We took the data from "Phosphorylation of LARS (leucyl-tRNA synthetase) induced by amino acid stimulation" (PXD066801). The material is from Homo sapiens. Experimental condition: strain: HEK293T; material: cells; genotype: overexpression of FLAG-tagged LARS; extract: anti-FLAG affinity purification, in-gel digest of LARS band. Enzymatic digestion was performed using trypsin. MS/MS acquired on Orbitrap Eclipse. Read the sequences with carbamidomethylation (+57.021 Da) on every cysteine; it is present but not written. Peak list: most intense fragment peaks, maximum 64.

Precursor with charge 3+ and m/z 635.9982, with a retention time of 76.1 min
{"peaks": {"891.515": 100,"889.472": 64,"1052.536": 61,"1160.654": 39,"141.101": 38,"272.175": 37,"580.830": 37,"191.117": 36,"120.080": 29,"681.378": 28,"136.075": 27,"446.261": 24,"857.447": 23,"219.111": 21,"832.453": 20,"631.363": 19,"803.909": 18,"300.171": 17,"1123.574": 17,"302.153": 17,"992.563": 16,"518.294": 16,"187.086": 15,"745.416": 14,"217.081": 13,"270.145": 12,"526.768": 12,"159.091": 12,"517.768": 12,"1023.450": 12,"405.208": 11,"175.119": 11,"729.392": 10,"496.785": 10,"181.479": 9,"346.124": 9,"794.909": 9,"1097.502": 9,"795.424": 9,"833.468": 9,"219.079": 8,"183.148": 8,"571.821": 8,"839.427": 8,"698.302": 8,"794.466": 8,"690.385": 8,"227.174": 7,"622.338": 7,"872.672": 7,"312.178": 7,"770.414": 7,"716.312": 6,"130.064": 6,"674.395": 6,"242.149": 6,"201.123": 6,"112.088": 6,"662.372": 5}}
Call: LWSEETPATPIGQAIHR
ID confidence: almost certain, 99%
Monoisotopic mass: 1904.9745 Da | Precursor mass error: -0.9 ppm | Share of listed intensity explained: 41% | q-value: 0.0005 | Neutral mass: 1904.973 Da | Specificity: one end was not made by the enzyme | Stretches of unproven order: L1-W2, S3-T6, P7-A8, G12-I15
What each peak is:
* 175.119 = y1
* 312.178 = y2
* 681.378 = y6
* 794.466 = y7
* 891.515 = y8
* 446.261 = y8(2+)
* 992.563 = y9
* 496.785 = y9(2+)
* 1160.654 = y11
* 580.830 = y11(2+)
* 803.909 = y15(2+)
* 300.171 = b2
* 571.821 = y11-H2O(2+)
* 794.909 = y15-H2O(2+)
* 272.175 = a2
* 217.081 = int. SE
* 270.145 = int. TPA
* 346.124 = int. SEE
* 112.088 = immonium R-NH3
* 159.091 = immonium W